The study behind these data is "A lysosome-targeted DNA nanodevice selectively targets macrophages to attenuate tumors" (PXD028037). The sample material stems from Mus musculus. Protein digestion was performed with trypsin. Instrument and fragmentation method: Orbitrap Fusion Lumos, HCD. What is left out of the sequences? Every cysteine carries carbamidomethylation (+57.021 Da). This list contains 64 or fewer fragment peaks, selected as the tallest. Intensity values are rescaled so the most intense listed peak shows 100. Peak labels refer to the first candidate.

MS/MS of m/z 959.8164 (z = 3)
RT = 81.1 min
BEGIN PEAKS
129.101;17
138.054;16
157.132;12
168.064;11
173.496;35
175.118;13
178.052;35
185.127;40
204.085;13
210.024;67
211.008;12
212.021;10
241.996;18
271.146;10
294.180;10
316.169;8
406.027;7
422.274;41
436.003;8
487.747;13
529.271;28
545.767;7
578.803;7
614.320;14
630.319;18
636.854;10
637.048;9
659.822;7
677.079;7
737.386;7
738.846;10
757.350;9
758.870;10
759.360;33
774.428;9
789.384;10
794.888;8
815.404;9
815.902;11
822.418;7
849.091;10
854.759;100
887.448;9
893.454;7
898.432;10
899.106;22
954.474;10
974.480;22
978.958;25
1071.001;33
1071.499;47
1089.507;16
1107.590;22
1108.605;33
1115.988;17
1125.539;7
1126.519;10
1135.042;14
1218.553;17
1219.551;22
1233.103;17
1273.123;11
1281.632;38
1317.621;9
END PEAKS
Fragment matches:
y25(3+): 854.759
y10-H2O: 1071.499
internal PPVK: 422.274
b2: 185.127
y25(2+): 1281.632
y7: 759.360
y21(2+): 1071.001
y5: 529.271
y19(2+): 978.958
y11 iso1: 1219.551
y9: 974.480
y6: 630.319
y11: 1218.553
y24(2+): 1233.103
y10: 1089.507
y22(2+): 1135.042
y1: 175.118
y9(2+): 487.747
a2: 157.132
y25-NH3(2+): 1273.123
internal PPV: 294.180
y26(3+): 898.432
y22-NH3(2+): 1126.519
y8: 887.448
y12: 1317.621
b3: 316.169
Top hit: ALMPPVKPSPGPETSAVEDSKETPAGER, probability 99%
PTMs: none | Formula: C123H201N33O44S | Monoisotopic mass: 2876.4226 Da | Share of listed intensity explained: 53% | From protein: Pleckstrin homology domain-containing family O member 2 (Plekho2, Q8K124) | Location: 203-230 | Protein's organism: Mus musculus | Precursor neutral mass: 2876.427 Da | Residues whose order the peaks leave open: A1-L2, P5-V6, P8-S9, P10-A16, P24-E27